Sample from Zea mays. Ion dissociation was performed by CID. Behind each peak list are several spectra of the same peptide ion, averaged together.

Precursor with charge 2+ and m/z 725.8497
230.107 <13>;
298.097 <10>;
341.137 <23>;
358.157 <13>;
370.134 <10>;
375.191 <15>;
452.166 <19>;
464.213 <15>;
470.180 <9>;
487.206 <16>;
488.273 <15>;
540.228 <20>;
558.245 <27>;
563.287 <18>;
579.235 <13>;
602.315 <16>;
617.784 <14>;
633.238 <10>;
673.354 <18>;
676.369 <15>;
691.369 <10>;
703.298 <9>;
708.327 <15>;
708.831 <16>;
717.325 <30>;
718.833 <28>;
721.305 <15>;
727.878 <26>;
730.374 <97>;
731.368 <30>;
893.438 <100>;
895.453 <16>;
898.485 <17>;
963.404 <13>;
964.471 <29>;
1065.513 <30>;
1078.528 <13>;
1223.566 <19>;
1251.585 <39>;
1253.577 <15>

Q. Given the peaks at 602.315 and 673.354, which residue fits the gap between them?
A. Measured gap 71.039 versus residue mass 71.037: a match to alanine (A).

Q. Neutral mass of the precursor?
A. In daltons, 1449.685, from (m/z − 1.00728) × 2.

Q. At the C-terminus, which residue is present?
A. R, that is, arginine.

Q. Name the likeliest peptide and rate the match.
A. AQGETAYGANLEAR, probability 0.99

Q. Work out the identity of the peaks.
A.
375.19  y(3)
488.27  y(4)
602.32  y(5)
673.35  y(6)
730.37  y(7)
893.44  y(8)
964.47  y(9)
1065.51  y(10)
1251.59  y(12)
487.21  b(5)
558.25  b(6)
721.31  b(7)
963.40  b(10)
617.78  y(12)-NH3 2+
470.18  b(5)-NH3
540.23  b(6)-H2O
703.30  b(7)-H2O
717.33  prec-NH3 2+
731.37  y(7) 13C

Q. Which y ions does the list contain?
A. y3, y4, y5, y6, y7, y8, y9, y10 and y12.